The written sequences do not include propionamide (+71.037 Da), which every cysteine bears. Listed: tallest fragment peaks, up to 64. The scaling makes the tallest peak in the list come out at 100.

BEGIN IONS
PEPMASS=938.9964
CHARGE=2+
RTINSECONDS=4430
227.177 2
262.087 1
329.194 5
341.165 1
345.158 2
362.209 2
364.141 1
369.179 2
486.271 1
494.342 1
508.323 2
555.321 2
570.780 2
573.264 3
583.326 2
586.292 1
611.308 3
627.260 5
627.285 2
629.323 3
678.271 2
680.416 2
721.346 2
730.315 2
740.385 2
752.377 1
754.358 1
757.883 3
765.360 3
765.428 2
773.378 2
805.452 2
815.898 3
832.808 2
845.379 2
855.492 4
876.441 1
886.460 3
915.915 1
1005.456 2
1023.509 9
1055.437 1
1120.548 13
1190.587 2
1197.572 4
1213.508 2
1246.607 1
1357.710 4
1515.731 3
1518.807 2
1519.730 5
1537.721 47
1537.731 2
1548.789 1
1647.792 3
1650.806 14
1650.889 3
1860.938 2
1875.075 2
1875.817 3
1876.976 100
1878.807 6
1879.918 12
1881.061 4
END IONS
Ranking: {"LLLPGWCHLTVEDGPR": 0.99}
PTMs: only the fixed ones | Elemental formula: C85H133N23O23S | Theoretical neutral mass: 1875.9665 Da | Precursor error: +6.2 ppm | Share of listed intensity explained: 57% | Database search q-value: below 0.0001 | Protein match: Neurochondrin (NCDN, Q9UBB6) | Taxon: Homo sapiens | Measured neutral mass: 1875.978 Da | Order not shown by the fragments: P4-W6, C7-H8, T10-V11, E12-D13, G14-R16
Marked peaks: parent at 1876.98, y13 at 1537.72, y14 at 1650.81, y3 at 329.19, y13-H2O at 1519.73, y10 at 1197.57, y5 at 573.26, y8 at 886.46, b2 at 227.18, b6 at 680.42, y7 at 773.38, b13 at 1548.79

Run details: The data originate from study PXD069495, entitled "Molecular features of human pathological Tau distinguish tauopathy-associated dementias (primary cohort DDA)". The sample under study is from Homo sapiens. Recorded for this sample: material: cerebral cortex; clinical group: chronic traumatic encephalopathy; extract: sarkosyl-insoluble fraction. Enzyme used for proteolysis: trypsin. The data come from timsTOF Pro.